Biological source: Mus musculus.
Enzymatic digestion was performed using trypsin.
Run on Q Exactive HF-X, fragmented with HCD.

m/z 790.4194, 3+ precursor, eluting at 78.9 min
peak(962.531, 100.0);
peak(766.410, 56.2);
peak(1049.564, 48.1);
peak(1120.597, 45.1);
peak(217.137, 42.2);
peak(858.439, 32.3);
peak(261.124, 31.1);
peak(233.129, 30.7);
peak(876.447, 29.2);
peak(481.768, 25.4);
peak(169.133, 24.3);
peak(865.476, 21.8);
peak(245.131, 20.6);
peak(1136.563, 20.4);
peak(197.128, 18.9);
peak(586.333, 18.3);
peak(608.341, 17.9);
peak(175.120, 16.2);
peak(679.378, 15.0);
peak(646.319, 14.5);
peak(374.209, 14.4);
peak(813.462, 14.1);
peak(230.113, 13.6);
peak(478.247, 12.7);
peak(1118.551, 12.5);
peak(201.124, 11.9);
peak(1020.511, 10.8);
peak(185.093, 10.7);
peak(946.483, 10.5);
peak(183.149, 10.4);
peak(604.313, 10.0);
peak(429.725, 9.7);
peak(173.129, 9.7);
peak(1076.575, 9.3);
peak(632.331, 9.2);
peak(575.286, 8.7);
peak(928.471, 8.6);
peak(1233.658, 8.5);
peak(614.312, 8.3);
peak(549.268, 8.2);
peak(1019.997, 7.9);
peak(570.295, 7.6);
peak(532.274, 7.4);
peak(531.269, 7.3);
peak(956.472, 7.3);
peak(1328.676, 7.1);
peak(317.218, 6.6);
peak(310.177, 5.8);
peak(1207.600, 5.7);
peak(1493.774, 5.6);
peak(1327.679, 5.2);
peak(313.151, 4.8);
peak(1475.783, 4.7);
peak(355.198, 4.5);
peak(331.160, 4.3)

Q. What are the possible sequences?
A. MITQTSLTPYIASPVSAYQVAK
Match confidence: 99%
Not ruled out: none

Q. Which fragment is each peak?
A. 962.531 y9+; 766.410 y7+; 1049.564 y10+; 1120.597 y11+; 217.137 a2+; 858.439 b8-H2O+; 261.124 PY internal; 233.129 PY-CO internal; 876.447 b8+; 481.768 y9++; 169.133 PV-CO internal; 865.476 y8+; 245.131 b2+; 1136.563 b10+; 197.128 PV internal; 608.341 y5+; 679.378 y6+; 646.319 PVSAYQ internal; 374.209 PYI internal; 230.113 TQ internal; 1118.551 b10-H2O+; 201.124 y2-NH3+; 185.093 SP internal; 575.286 b5+; 532.274 PYIAS internal; 956.472 b9-NH3+; 317.218 y3+; 313.151 TQT-H2O internal; 1475.783 y14-H2O+; 355.198 ASPV internal; 331.160 TQT internal